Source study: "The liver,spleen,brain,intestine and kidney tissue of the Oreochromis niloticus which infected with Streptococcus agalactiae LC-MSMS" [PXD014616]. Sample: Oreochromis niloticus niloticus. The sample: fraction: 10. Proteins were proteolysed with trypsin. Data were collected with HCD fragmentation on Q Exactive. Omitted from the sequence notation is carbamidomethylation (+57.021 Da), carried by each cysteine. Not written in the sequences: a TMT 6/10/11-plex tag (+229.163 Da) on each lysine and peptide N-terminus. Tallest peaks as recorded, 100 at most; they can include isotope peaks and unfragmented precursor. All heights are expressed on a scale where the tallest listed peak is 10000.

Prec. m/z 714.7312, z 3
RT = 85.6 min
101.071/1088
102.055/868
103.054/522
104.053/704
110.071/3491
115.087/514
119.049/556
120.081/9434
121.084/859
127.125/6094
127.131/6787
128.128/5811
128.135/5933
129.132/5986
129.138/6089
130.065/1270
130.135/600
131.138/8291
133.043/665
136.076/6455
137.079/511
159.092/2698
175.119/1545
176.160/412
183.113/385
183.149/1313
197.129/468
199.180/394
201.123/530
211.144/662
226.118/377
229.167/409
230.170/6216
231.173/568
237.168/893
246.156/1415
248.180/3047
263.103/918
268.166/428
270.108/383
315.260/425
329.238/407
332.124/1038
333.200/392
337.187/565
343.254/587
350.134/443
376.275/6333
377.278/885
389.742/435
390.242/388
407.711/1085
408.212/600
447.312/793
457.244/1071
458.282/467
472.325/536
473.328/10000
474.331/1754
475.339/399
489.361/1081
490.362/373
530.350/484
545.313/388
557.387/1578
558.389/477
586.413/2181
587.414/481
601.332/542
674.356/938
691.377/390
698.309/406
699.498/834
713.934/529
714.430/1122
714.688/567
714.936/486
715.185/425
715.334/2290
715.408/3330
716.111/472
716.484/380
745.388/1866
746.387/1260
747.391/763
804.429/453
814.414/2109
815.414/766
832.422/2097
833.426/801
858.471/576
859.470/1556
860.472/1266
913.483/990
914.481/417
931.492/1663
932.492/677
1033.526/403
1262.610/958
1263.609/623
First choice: DISEASVFDSYILPK
Conf.: very strong, 99%
Modified residues: only the fixed ones | Chemical formula: C93[13C]8H158N18[15N]2O30 | Precursor mass error: +2.6 ppm | Share of listed intensity explained: 72% | Bonds covered: 10 of 14 | Source protein: 40S ribosomal protein S26 (RPS26, I3KSA7) | Protein positions: 86-100 | Stretches of unproven order: D1-I2, F8-Y11
Ion assignments: 102.055 Imm-E, 120.081 Imm-F, 121.084 Imm-F 13C, 127.125 reporter ion, 127.131 reporter ion, 128.128 reporter ion, 128.135 reporter ion, 129.132 reporter ion, 129.138 reporter ion, 130.135 reporter ion, 131.138 reporter ion, 136.076 Imm-Y, 137.079 Imm-Y 13C, 183.113 int. IS-H2O, 183.149 int. LP-CO, 201.123 int. IS, 211.144 int. LP, 230.170 whole tag, 231.173 whole tag 13C, 237.168 y2++, 263.103 int. FD, 332.124 int. FDS-H2O, 350.134 int. FDS, 376.275 y1+, 377.278 y1+ 13C, 458.282 b2+, 473.328 y2+, 474.331 y2+ 13C, 475.339 y2+ 13C2, 545.313 b3+, 586.413 y3+, 587.414 y3+ 13C, 674.356 b4+, 699.498 y4+, 745.388 b5+, 746.387 b5+ 13C, 747.391 b5+ 13C2, 804.429 a6+, 814.414 b6-H2O+, 815.414 b6-H2O+ 13C, 832.422 b6+, 833.426 b6+ 13C, 913.483 b7-H2O+, 914.481 b7-H2O+ 13C, 931.492 b7+, 932.492 b7+ 13C, 1262.610 b10-H2O+, 1263.609 b10-H2O+ 13C